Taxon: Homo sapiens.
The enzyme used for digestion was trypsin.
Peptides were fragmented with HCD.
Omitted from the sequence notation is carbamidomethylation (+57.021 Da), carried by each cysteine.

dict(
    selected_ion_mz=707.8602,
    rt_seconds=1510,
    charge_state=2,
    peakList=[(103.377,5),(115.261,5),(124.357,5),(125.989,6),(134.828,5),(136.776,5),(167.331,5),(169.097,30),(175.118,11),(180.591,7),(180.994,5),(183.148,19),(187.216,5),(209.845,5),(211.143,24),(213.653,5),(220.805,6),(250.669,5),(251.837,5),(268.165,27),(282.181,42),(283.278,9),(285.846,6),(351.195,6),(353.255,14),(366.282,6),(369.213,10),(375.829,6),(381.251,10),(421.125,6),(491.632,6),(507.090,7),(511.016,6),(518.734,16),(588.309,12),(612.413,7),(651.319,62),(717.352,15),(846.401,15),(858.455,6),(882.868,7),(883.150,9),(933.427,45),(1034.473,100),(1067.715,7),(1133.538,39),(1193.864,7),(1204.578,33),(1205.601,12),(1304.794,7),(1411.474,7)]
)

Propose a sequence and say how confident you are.
  LPAVTSEEGGVAER 0.99

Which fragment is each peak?
internal PA	169.10
y1+	175.12
a2+	183.15
b2+	211.14
internal PAV	268.17
b3+	282.18
a4+	353.26
internal PAVT	369.21
b4+	381.25
y6+	588.31
y13++	651.32
y7+	717.35
y8+	846.40
y9+	933.43
y10+	1034.47
y11+	1133.54
y12+	1204.58